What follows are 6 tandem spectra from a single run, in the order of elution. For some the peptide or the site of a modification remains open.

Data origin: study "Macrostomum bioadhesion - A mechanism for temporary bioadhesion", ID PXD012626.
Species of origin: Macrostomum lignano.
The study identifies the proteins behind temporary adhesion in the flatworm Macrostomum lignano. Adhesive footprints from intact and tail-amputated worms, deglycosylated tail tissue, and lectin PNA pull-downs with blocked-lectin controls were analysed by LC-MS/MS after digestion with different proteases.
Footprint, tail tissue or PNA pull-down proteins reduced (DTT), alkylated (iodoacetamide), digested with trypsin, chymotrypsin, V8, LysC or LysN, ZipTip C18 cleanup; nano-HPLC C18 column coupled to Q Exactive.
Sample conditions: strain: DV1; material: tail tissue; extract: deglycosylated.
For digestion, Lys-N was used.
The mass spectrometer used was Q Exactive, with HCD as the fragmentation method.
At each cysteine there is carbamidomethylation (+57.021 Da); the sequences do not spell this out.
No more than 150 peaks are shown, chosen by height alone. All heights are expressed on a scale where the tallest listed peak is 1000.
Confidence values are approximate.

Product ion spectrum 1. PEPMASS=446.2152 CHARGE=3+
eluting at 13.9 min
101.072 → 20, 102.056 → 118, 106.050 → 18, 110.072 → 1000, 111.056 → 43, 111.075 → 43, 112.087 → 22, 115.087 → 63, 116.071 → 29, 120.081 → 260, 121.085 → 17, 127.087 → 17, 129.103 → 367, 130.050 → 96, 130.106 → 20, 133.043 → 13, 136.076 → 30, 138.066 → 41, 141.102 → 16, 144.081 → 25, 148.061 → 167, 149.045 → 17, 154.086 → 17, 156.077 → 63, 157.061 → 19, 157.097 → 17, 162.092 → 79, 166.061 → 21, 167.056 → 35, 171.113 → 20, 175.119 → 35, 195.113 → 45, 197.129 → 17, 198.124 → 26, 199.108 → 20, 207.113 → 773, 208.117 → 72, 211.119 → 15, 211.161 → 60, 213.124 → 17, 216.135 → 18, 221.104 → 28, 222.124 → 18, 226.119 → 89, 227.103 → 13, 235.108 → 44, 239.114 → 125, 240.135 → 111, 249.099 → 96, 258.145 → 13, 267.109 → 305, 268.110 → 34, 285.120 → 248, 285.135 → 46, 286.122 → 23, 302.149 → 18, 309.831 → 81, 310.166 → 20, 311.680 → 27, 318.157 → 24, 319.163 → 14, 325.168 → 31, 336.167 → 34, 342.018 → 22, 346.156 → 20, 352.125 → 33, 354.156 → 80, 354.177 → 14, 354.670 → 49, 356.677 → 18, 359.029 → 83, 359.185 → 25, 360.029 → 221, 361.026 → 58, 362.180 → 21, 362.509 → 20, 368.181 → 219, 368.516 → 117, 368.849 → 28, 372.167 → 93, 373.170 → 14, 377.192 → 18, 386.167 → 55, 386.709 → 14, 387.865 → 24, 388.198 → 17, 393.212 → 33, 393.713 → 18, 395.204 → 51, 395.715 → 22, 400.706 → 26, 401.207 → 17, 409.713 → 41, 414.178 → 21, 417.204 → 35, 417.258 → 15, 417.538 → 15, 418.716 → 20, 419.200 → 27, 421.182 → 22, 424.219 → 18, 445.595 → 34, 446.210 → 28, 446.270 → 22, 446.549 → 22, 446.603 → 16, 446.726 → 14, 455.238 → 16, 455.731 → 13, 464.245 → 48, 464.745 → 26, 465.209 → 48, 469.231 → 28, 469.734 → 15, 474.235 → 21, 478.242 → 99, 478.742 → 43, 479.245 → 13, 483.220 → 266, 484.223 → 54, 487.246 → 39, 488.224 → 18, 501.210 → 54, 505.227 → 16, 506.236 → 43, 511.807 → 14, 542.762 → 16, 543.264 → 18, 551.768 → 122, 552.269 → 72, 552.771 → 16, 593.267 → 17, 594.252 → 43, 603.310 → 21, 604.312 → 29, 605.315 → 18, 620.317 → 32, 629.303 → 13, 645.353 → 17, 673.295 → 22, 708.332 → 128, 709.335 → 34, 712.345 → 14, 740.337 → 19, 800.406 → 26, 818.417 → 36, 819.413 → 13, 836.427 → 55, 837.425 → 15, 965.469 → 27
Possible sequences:
1) SFHEKPQPTHE [very high]
Calculated mass: 1335.6208 Da; Share of listed intensity explained: 66%; Residues whose order the peaks leave open: P6-Q7
Ions assigned: 110.072 (imm(H)); 207.113 (a2); 267.109 (y2-18); 483.220 (y4); 120.081 (imm(F)); 285.120 (y2); 368.181 (y9^3); 148.061 (y1); 708.332 (y6); 239.114 (internal TH); 551.768 (y9^2); 102.056 (imm(E)); 368.516 (y9^3 13C); 240.135 (internal EK-18); 130.050 (y1-18); 372.167 (b3); 226.119 (internal PQ); 354.156 (b3-18); 552.269 (y9^2 13C); 208.117 (a2 13C); 386.167 (y3); 836.427 (y7); 484.223 (y4 13C); 501.210 (b4); 395.204 (internal HEK); 354.670 (y6^2); 465.209 (y4-18); 285.135 (internal FH); 235.108 (b2); 594.252 (y5-17); 111.075 (imm(H) 13C); 409.713 (y7-18^2); 818.417 (y7-18); 417.204 (y10^3); 709.335 (y6 13C); 336.167 (internal PTH); 268.110 (y2-18 13C); 221.104 (internal TH-18); 368.849 (y9^3 13C2); 965.469 (y8); 419.200 (b7-17^2); 198.124 (internal PQ-28); 318.157 (internal PTH-18); 286.122 (y2 13C); 414.178 (internal FHE); 474.235 (y8-18^2); 199.108 (internal PT); 346.156 (y6-17^2); 171.113 (internal PT-28); 101.072 (imm(Q)); 418.716 (y7^2); 543.264 (y9-18^2 13C); 424.219 (internal PQPT); 377.192 (internal HEK-18); 121.085 (imm(F) 13C); 593.267 (y5-18); 552.771 (y9^2 13C2); 542.762 (y9-18^2); 211.119 (internal TH-28); 417.538 (y10^3 13C); 837.425 (y7 13C); 373.170 (b3 13C); 629.303 (b5); 258.145 (internal EK)

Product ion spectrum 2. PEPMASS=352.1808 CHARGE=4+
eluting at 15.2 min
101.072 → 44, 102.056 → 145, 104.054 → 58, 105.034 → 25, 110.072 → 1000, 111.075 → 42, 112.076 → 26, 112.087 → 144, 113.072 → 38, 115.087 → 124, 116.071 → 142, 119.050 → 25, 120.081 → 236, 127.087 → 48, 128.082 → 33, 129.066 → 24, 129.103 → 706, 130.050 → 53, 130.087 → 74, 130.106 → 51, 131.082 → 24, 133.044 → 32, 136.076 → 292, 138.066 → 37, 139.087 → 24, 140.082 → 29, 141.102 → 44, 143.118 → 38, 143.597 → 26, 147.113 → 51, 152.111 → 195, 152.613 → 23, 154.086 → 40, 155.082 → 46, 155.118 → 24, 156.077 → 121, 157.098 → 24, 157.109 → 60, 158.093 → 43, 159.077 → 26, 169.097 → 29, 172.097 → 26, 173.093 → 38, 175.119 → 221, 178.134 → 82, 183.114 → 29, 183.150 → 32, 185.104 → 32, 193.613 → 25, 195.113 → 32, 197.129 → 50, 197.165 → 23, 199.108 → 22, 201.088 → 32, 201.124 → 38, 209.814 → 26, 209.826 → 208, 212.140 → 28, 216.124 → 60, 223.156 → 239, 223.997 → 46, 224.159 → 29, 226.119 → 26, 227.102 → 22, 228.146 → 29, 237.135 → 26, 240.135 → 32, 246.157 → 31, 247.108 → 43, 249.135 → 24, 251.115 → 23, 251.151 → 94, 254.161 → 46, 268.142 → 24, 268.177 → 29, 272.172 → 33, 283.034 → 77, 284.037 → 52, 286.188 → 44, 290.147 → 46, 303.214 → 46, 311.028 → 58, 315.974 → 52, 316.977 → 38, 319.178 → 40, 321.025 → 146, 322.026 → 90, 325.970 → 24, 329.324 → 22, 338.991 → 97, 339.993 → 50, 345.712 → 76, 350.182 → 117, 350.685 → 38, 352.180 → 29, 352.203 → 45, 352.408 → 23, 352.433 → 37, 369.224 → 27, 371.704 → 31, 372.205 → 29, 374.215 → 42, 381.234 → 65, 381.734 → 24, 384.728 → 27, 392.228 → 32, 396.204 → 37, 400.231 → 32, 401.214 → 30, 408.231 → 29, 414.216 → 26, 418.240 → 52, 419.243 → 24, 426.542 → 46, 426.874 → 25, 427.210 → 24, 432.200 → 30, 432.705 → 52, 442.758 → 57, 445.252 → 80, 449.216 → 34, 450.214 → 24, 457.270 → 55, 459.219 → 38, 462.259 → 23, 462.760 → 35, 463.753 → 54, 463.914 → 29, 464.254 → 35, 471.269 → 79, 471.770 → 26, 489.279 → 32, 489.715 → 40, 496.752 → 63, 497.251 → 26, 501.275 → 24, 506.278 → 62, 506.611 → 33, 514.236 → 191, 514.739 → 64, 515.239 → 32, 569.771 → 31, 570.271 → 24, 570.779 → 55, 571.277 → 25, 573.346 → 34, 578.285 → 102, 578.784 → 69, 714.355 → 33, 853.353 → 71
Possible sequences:
1) HIYERMSADRK [very high]
Calculated mass: 1404.6932 Da; Share of listed intensity explained: 44%; Residues whose order the peaks leave open: H1-I2, E4-R5, M6-S7
Ions assigned: 110.072 (imm(H)); 129.103 (y1-18); 136.076 (imm(Y)); 223.156 (a2); 152.111 (y2^2); 102.056 (imm(E)); 112.087 (imm(R-17)); 350.182 (b5^2); 578.285 (y9^2); 251.151 (b2); 471.269 (y4-18); 130.087 (y1-17); 578.784 (y9^2 13C); 496.752 (y8^2); 104.054 (imm(M)); 418.240 (y3); 147.113 (y1); 130.106 (y1-18 13C); 303.214 (y2); 286.188 (y2-17); 111.075 (imm(H) 13C); 350.685 (b5^2 13C); 459.219 (b7^2); 396.204 (b3-18); 352.433 (prec^4 13C); 449.216 (internal YER); 400.231 (y3-18); 489.279 (y4); 569.771 (y9-17^2); 401.214 (y3-17); 224.159 (a2 13C); 352.180 (prec^4); 497.251 (y8^2 13C); 143.597 (y2-17^2); 414.216 (b3); 570.271 (y9-17^2 13C); 419.243 (y3 13C); 152.613 (y2^2 13C)

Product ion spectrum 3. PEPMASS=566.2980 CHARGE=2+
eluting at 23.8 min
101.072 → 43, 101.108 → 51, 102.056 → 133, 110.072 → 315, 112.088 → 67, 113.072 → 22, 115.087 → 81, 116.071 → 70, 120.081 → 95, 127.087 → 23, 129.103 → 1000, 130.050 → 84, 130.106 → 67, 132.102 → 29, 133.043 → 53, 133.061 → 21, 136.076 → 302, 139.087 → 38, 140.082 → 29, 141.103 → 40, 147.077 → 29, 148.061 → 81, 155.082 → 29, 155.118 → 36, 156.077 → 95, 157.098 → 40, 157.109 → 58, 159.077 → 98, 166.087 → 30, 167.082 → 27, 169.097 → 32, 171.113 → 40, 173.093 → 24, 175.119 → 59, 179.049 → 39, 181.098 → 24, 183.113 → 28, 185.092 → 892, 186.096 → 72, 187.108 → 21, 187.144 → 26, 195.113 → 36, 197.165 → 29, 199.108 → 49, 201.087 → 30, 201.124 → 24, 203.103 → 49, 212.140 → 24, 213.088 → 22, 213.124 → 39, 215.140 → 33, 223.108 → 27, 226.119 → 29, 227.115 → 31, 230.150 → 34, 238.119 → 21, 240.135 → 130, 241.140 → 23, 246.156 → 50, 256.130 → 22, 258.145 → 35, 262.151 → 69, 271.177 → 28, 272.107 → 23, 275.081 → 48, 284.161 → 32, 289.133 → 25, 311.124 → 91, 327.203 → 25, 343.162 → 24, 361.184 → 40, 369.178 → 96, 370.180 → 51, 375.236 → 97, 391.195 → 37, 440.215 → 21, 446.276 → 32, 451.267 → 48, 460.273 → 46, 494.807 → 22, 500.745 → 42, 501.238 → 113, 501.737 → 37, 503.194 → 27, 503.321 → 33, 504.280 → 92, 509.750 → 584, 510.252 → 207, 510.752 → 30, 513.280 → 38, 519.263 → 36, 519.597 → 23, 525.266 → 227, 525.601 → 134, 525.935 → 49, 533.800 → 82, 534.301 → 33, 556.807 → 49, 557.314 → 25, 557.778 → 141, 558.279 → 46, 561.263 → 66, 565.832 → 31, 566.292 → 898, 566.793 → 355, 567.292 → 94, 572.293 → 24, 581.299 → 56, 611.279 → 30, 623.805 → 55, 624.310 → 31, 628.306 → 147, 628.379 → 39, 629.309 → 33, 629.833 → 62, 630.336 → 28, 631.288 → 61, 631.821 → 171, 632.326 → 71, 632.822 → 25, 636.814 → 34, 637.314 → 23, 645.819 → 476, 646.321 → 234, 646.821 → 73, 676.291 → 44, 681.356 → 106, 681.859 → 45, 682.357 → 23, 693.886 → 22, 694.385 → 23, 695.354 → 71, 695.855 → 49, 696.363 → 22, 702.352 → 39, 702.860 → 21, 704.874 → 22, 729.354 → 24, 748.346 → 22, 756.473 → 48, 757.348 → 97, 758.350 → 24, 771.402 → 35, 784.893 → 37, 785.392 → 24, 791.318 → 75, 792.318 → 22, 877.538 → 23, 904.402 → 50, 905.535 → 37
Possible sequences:
1) RNLEDESRL [very low]
Ions assigned: 566.292 (prec^2); 566.793 (prec^2 13C); 628.306 (b5); 557.778 (prec-17^2); 102.056 (imm(E)); 757.348 (b6); 375.236 (y3); 567.292 (prec^2 13C2); 504.280 (y4); 112.088 (imm(R-17)); 558.279 (prec-17^2 13C); 500.745 (b8^2); 513.280 (b4); 629.309 (b5 13C); 611.279 (b5-17); 132.102 (y1); 271.177 (y2-17); 729.354 (a6); 758.350 (b6 13C); 748.346 (y6)

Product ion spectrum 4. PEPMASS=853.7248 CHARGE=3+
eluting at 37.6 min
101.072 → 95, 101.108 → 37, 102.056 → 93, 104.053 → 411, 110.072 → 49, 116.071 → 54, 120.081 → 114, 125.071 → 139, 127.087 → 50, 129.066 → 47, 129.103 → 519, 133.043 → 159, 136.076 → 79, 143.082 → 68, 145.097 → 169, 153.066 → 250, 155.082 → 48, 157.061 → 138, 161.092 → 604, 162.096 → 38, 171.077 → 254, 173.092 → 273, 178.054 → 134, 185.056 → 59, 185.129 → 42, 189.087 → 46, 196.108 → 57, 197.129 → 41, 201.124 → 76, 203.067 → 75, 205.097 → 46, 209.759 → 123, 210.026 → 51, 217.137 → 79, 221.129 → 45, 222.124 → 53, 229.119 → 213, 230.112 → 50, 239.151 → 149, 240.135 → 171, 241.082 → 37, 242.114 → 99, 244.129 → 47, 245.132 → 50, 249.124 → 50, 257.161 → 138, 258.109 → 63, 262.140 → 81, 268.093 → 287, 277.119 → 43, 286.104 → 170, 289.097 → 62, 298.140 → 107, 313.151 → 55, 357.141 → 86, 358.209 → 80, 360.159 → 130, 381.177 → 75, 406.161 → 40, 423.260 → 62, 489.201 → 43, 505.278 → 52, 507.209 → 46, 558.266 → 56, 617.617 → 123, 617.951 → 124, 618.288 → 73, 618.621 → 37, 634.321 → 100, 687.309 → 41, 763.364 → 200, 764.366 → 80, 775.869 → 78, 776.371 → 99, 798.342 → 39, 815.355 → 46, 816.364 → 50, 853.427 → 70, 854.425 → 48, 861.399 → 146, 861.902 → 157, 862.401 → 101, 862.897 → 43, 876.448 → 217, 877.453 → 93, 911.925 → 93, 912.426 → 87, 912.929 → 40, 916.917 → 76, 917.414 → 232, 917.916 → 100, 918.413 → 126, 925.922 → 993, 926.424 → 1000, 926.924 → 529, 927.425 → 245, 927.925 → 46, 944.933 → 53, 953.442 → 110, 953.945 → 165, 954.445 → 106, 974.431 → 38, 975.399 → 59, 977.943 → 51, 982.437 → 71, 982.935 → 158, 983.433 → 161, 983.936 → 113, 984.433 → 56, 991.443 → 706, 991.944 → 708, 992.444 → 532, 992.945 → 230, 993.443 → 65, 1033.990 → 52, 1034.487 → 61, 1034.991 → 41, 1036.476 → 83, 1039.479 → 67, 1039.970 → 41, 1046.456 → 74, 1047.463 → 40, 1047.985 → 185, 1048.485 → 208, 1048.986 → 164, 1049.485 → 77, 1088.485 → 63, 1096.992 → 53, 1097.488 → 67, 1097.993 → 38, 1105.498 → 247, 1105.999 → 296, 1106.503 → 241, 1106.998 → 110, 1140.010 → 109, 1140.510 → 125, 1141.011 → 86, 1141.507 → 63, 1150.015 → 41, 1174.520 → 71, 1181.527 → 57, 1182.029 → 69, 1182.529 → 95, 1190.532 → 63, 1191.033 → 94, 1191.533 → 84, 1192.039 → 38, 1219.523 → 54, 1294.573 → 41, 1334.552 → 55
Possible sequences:
1) KQTFEELCQETRGNEMLN[+0.9840]STAA with an M+1 precursor [high]
Calculated mass: 2557.1425 Da; Share of listed intensity explained: 73%; Residues whose order the peaks leave open: K1-Q2, Q9-R12, G13-N14
Ions assigned: 926.424 (b15^2 13C); 925.922 (b15^2); 991.944 (b16^2 13C); 991.443 (b16^2); 161.092 (y2); 992.444 (b16^2 13C2); 926.924 (b15^2 13C2); 104.053 (imm(M)); 1105.999 (b18^2 13C); 173.092 (internal TA); 171.077 (internal ST-18); 1105.498 (b18^2); 927.425 (b15^2 13C3); 1106.503 (b18^2 13C2); 917.414 (b15-17^2); 992.945 (b16^2 13C3); 876.448 (b7); 229.119 (internal LN[+0.9840]); 1048.485 (b17^2 13C); 763.364 (b6); 1047.985 (b17^2); 240.135 (b2-17); 145.097 (internal TA-28); 1048.986 (b17^2 13C2); 983.433 (b16-17^2 13C); 133.043 (imm(C(cam))); 982.935 (b16-17^2); 861.902 (b14^2 13C); 239.151 (b2-18); 861.399 (b14^2); 257.161 (b2); 360.159 (internal MLN[+0.9840]); 918.413 (b15-17^2 13C2); 1140.510 (b19-18^2 13C); 120.081 (imm(F)); 983.936 (b16-17^2 13C2); 1106.998 (b18^2 13C3); 1140.010 (b19-18^2); 862.401 (b14^2 13C2); 917.916 (b15-17^2 13C); 634.321 (b5); 776.371 (b12^2 13C); 101.072 (imm(Q)); 1191.033 (b20-18^2 13C); 877.453 (b7 13C); 102.056 (imm(E)); 1141.011 (b19-18^2 13C2); 1191.533 (b20-18^2 13C2); 1036.476 (b8); 262.140 (y3); 764.366 (b6 13C); 358.209 (b3); 217.137 (internal ML-28); 775.869 (b12^2); 1049.485 (b17^2 13C3); 916.917 (b15-18^2); 201.124 (internal LN[+0.9840]-28); 203.067 (internal N[+0.9840]S); 982.437 (b16-18^2); 143.082 (y2-18); 1039.479 (b17-17^2); 1097.488 (b18-17^2 13C); 258.109 (internal QE); 1190.532 (b20-18^2); 1141.507 (b19-18^2 13C3); 289.097 (internal CQ); 185.056 (internal N[+0.9840]S-18); 984.433 (b16-17^2 13C3); 1096.992 (b18-17^2); 505.278 (b4); 230.112 (internal QT); 249.124 (internal TF); 245.132 (internal ML); 155.082 (internal TA-18); 244.129 (y3-18); 189.087 (internal ST); 507.209 (internal TFEE); 221.129 (internal TF-28); 489.201 (internal EMLN[+0.9840]); 862.897 (b14^2 13C3); 277.119 (internal FE); 406.161 (internal FEE); 1192.039 (b20-18^2 13C3); 1097.993 (b18-17^2 13C2); 162.096 (y2 13C); 101.108 (a1)

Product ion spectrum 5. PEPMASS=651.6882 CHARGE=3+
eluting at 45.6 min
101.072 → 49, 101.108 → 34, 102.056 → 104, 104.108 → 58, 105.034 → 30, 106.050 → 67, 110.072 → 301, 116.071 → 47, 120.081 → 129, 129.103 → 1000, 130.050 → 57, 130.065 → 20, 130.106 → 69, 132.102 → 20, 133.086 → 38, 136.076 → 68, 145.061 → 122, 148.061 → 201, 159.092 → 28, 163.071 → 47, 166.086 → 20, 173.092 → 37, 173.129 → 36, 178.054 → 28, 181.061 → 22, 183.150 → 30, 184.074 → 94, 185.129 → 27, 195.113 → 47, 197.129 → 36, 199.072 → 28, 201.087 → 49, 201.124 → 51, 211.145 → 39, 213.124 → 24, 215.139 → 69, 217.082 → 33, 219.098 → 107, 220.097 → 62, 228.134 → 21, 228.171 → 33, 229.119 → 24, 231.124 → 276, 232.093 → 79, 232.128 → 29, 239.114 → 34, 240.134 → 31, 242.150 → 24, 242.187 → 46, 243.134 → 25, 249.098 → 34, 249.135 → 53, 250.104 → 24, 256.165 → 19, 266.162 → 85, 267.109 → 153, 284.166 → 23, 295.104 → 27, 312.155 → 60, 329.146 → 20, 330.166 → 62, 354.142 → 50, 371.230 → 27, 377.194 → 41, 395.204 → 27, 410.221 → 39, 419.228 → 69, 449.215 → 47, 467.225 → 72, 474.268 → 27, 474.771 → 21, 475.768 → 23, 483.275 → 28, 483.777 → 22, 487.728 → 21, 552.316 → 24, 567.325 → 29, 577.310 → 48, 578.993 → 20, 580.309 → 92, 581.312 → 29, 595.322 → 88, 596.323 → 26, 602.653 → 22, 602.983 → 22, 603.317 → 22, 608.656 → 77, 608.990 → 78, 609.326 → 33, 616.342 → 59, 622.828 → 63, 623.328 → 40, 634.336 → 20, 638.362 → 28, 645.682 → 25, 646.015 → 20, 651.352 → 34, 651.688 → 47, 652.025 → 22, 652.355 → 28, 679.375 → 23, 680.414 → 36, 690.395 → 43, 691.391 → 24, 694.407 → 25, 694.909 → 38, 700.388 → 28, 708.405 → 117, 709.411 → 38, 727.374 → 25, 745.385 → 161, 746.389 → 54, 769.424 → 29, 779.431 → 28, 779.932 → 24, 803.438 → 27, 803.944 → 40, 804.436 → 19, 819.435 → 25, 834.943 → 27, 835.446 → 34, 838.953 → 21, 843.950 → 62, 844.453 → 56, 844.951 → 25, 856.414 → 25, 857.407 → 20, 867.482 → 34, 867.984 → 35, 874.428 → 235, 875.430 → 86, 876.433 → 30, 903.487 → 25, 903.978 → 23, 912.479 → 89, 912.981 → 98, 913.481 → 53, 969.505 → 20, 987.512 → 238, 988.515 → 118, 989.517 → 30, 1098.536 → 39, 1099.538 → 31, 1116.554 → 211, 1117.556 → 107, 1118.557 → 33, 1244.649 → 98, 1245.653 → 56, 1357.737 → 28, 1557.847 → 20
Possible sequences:
1) KHESIIKELEERLQAE with an M+1 precursor [very high]
Calculated mass: 1951.0375 Da; Share of listed intensity explained: 59%; Residues whose order the peaks leave open: S4-I5, R12-Q14
Ions assigned: 110.072 (imm(H)); 987.512 (y8); 874.428 (y7); 1116.554 (y9); 148.061 (y1); 745.385 (y6); 267.109 (internal HE); 988.515 (y8 13C); 708.405 (b6); 219.098 (y2); 1117.556 (y9 13C); 102.056 (imm(E)); 1244.649 (y10); 912.981 (y15^2 13C); 912.479 (y15^2); 595.322 (b5); 875.430 (y7 13C); 266.162 (b2); 608.990 (y15^3 13C); 608.656 (y15^3); 467.225 (internal HESI); 215.139 (internal EL-28); 622.828 (y10^2); 330.166 (internal ESI); 843.950 (y14^2); 312.155 (internal ESI-18); 616.342 (y5); 130.050 (y1-18); 1245.653 (y10 13C); 844.453 (y14^2 13C); 746.389 (y6 13C); 913.481 (y15^2 13C2); 249.135 (b2-17); 201.124 (internal SI); 354.142 (internal HES); 201.087 (y2-18); 101.072 (imm(Q)); 577.310 (b5-18); 651.688 (prec^3 13C); 242.187 (internal IK); 690.395 (b6-18); 377.194 (b3-18); 623.328 (y10^2 13C); 1098.536 (y9-18); 709.411 (b6 13C); 173.129 (internal SI-28); 680.414 (a6); 867.984 (b14^2 13C); 835.446 (y14-18^2 13C); 101.108 (a1); 239.114 (internal HE-28); 867.482 (b14^2); 249.098 (internal HE-18); 651.352 (prec^3); 609.326 (y15^3 13C2); 1118.557 (y9 13C2); 217.082 (internal ES); 1099.538 (y9-18 13C); 876.433 (y7 13C2); 989.517 (y8 13C2); 567.325 (a5); 199.072 (internal ES-18); 652.355 (prec^3 13C3); 1357.737 (y11); 483.275 (b8^2); 779.431 (y13^2); 474.268 (b8-18^2); 371.230 (internal IKE); 834.943 (y14-18^2); 395.204 (b3); 596.323 (b5 13C); 844.951 (y14^2 13C2); 727.374 (y6-18); 856.414 (y7-18); 243.134 (internal EL); 645.682 (prec-17^3); 779.932 (y13^2 13C); 242.150 (internal LQ); 679.375 (y11^2); 652.025 (prec^3 13C2); 483.777 (b8^2 13C); 474.771 (b8-18^2 13C); 969.505 (y8-18); 1557.847 (y13); 646.015 (prec-17^3 13C); 329.146 (y3-18); 857.407 (y7-17)

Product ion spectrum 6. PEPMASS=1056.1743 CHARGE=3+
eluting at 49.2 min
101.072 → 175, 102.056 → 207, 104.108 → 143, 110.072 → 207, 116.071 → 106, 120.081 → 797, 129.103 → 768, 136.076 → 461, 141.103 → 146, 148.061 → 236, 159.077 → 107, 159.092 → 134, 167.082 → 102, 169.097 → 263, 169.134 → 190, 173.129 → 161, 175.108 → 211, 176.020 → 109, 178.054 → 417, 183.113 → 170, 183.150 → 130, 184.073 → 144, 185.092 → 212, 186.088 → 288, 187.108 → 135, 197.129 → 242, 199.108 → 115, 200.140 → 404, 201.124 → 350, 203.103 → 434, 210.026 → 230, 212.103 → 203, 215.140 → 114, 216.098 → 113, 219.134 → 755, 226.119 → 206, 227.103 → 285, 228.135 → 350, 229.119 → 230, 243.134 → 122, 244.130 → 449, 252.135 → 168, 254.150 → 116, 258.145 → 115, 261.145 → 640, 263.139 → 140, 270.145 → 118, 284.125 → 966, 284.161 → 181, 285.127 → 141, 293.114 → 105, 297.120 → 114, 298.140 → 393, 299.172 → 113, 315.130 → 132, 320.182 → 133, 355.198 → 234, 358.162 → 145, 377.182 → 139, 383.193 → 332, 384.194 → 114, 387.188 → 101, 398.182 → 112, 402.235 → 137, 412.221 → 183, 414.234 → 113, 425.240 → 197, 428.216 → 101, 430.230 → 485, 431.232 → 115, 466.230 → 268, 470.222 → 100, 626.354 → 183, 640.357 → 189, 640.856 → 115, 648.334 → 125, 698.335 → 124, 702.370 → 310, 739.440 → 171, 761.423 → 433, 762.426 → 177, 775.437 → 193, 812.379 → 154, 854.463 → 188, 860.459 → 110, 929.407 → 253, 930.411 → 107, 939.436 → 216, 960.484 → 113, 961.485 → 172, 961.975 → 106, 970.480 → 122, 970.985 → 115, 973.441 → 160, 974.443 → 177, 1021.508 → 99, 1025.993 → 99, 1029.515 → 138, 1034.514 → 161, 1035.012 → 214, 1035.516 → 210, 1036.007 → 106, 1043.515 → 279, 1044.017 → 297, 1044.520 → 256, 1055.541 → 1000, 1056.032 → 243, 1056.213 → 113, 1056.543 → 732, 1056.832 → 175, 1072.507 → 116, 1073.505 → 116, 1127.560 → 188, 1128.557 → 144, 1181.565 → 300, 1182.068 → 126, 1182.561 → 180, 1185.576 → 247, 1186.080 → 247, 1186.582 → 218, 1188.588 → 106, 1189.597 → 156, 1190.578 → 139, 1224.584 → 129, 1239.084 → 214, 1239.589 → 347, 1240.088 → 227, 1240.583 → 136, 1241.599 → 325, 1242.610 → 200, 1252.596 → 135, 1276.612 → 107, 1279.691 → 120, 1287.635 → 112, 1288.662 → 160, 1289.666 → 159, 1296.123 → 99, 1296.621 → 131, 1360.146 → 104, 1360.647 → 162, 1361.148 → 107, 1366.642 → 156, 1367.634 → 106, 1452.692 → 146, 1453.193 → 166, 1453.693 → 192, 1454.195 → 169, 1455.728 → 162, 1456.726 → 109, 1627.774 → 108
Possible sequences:
1) KDSVPVLDTGDNPEAPNPREMVDLEANLE with an M+2 precursor [moderate]
2) KDSVPVLDTGDNPEAPNPREMVDLEAN[+0.9840]LE with an M+1 precursor [very low]
A deamidated peptide is hard to tell from a heavier isotope of the unmodified one.
Ions assigned under the best match: 261.145 (y2); 430.230 (b4); 244.130 (b2); 298.140 (internal PEA); 1239.589 (b23^2 13C); 1241.599 (b12); 1181.565 (b22^2); 227.103 (b2-17); 148.061 (y1); 1240.088 (b23^2 13C2); 1239.084 (b23^2); 102.056 (imm(E)); 226.119 (b2-18); 1242.610 (b12 13C); 425.240 (internal PVLD); 1453.693 (b27^2 13C2); 1127.560 (b11); 854.463 (b8); 412.221 (b4-18); 626.354 (b6); 284.161 (internal SVP); 1182.561 (b22^2 13C2); 739.440 (b7); 1454.195 (b27^2 13C3); 1453.193 (b27^2 13C); 1360.647 (b25^2 13C); 1452.692 (b27^2); 358.162 (y3-17); 1128.557 (b11 13C); 402.235 (a4); 1240.583 (b23^2 13C3); 315.130 (internal EAN); 1224.584 (b12-17); 1182.068 (b22^2 13C); 243.134 (y2-18); 431.232 (b4 13C); 297.120 (internal EAN-18); 299.172 (internal ANL); 1361.148 (b25^2 13C2); 1360.146 (b25^2); 428.216 (y4-18); 387.188 (internal LDTG)